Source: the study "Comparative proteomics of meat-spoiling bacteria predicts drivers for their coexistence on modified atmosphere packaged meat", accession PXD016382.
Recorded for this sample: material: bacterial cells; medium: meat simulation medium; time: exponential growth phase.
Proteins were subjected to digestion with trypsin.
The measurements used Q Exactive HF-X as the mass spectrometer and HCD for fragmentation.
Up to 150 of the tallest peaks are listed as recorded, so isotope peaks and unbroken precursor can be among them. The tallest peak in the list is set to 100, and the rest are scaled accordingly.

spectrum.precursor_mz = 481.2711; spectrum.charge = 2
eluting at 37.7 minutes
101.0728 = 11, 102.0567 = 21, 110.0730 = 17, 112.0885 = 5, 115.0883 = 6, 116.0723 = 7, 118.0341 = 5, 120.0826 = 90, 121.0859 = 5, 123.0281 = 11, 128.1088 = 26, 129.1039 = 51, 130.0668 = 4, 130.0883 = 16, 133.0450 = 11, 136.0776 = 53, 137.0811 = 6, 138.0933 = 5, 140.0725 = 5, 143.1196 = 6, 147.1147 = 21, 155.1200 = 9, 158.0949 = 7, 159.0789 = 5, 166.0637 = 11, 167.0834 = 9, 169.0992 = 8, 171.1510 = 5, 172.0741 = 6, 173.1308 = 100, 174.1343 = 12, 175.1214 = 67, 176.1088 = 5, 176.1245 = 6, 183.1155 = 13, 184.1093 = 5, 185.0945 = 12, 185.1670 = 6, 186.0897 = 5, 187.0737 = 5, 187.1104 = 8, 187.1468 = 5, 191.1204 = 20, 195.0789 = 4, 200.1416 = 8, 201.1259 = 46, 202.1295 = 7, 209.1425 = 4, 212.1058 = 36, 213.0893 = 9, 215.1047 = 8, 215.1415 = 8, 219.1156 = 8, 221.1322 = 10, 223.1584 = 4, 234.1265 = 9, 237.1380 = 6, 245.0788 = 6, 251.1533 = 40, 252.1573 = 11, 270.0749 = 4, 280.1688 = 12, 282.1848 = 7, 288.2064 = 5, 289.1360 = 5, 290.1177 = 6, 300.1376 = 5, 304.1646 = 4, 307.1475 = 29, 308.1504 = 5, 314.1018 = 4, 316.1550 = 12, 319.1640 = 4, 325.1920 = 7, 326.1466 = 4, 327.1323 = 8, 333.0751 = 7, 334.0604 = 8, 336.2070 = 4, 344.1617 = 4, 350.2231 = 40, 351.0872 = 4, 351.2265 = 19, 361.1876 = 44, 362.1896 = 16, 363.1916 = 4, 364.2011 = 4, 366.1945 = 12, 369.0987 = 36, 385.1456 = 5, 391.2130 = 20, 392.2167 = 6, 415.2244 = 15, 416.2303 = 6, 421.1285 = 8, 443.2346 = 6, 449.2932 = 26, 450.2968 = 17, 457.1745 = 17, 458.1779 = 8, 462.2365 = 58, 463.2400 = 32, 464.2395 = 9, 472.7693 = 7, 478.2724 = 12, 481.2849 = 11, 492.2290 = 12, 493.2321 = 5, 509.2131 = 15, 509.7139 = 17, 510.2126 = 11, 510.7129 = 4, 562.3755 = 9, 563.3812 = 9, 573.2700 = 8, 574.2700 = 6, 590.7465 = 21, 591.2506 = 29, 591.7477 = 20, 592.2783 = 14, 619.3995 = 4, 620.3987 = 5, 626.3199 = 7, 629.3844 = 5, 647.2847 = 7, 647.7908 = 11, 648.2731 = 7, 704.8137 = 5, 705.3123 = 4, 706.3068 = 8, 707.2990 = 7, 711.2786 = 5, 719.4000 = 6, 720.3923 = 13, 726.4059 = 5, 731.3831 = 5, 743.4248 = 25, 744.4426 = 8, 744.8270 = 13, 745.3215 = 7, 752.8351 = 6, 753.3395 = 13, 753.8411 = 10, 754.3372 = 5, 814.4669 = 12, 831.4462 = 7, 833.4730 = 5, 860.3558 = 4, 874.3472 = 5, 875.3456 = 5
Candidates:
- FANNNLIR, almost certain, 98%
Modifications: none; Molecular formula: C42H68N14O12; Precursor mass error: +14.1 ppm; Protein: AraC family transcriptional regulator (KIJ07_03230, A0ABS7V239); Protein's organism: Leuconostoc gelidum; Observed mass: 960.528 Da
Interpreted peaks: 175.1214: y1 | 288.2064: y2 | 629.3844: y5 | 743.4248: y6 | 814.4669: y7 | 219.1156: b2 | 158.0949: y1-NH3 | 726.4059: y6-NH3 | 191.1204: a2 | 112.0885: Imm-R-NH3 | 120.0826: Imm-F | 121.0859: Imm-F isotope | 176.1245: y1 isotope
Apparently also in the isolation window: IHVVLGNDETGER (3+, m/z 480.25): 251.1533: b2 | 304.1646: y2 | 350.2231: b3 | 361.1876: y3 | 449.2932: b4 | 462.2365: y4 | 562.3755: b5 | 619.3995: b6 | 706.3068: y6